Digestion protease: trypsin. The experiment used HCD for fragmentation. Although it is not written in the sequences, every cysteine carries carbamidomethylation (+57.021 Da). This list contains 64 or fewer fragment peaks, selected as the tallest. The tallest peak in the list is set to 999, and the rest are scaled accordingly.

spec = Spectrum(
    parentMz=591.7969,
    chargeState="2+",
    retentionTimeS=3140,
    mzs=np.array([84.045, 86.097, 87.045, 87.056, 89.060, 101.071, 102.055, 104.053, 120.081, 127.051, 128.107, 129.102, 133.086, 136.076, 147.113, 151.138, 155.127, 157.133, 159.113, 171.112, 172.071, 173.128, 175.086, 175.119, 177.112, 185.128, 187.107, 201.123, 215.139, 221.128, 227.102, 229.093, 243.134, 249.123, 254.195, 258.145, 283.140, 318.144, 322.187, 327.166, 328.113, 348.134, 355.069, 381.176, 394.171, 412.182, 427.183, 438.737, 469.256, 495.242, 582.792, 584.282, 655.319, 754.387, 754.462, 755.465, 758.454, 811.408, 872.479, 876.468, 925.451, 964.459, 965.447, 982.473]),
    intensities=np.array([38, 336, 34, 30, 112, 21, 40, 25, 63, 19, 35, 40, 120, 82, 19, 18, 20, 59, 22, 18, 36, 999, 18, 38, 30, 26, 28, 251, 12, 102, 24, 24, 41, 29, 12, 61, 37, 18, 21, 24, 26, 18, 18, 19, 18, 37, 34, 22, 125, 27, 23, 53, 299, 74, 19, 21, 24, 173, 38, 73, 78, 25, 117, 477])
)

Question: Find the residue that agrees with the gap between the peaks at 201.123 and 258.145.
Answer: gap=57.022; residue=glycine (G); residue mass=57.021

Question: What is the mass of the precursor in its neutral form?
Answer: M = (m/z − 1.00728) × 2 = 1181.579 Da.

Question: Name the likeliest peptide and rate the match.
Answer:
#1 SIGNGVADFFR - 0.99

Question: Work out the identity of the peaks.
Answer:
a2	173.128
y9	982.473
immonium L/I	86.097
y5	655.319
b2	201.123
y7	811.408
y3	469.256
y9-NH3	965.447
y8	925.451
y6	754.387
immonium F	120.081
b3	258.145
y4	584.282
y1	175.119
b5-NH3	412.182
int(GN)	172.071
immonium N	87.056
y9-H2O	964.459
int(GNG)	229.093
precursor-H2O++	582.792
y2	322.187
int(IG)	171.112